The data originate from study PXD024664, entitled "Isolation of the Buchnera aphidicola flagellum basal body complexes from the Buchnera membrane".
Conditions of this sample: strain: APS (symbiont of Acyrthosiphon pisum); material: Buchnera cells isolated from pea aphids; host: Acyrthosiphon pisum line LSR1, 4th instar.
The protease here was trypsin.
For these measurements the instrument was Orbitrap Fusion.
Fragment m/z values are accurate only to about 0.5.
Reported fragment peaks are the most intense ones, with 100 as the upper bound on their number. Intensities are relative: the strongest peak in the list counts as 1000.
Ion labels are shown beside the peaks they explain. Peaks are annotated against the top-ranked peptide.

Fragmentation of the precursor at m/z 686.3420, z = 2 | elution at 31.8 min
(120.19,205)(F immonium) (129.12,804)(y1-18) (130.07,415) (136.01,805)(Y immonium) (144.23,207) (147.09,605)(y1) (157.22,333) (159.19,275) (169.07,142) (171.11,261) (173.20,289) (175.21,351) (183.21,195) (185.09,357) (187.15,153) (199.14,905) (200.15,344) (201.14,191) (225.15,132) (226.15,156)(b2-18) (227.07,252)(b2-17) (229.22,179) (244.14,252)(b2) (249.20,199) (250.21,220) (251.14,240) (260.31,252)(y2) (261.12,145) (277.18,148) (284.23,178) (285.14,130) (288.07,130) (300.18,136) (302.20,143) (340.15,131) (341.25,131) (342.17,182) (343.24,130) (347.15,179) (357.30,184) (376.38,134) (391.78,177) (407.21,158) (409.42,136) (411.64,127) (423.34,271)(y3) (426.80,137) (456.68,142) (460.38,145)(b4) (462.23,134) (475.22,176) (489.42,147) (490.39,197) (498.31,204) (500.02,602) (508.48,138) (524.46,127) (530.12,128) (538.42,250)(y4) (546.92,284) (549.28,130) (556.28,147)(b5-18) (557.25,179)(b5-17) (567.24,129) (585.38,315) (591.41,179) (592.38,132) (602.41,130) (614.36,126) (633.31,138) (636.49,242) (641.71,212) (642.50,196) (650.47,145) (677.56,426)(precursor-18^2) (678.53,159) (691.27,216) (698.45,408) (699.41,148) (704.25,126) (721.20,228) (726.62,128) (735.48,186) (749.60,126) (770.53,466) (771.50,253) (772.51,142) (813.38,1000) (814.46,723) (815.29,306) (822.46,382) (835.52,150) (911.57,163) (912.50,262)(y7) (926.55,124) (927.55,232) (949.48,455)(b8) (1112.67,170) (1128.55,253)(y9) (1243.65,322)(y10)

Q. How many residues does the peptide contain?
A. 11 amino acid residues.

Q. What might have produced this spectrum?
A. KDSENFIDYIK
Match probability: 0.99
Could also be: nothing close

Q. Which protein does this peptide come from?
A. Flagellar hook-basal body complex protein FliE (fliE, P57174), residues 23 to 33.

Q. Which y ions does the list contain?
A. y1, y2, y3, y4, y7, y9 and y10.